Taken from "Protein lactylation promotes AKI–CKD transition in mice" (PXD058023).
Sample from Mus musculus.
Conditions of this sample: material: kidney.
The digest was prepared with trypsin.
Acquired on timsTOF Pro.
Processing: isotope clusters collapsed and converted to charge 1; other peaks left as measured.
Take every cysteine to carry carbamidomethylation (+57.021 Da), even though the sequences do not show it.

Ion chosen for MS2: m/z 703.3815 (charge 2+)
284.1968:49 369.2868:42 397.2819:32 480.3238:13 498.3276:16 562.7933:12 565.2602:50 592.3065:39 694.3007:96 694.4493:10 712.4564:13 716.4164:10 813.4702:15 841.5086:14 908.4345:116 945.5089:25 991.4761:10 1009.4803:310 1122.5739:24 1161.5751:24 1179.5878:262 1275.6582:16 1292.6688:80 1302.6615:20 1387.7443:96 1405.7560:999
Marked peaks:
565.2602  y4
694.3007  y5
908.4345  y6
1009.4803  y7
1122.5739  y8
1179.5878  y9
1292.6688  y10
284.1968  b3
397.2819  b4
498.3276  b5
712.4564  b6
841.5086  b7
991.4761  y7-H2O
1161.5751  y9-H2O
1275.6582  y10-NH3
480.3238  b5-H2O
694.4493  b6-H2O
369.2868  a4
1405.7560  p
Interpretation: LLGITK[hydroxyisobutyryl]ECVMR, probability 0.90
Backbone bonds with an ion: 7 of 10
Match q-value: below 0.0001
Source protein: Talin-1 (Tln1, P26039)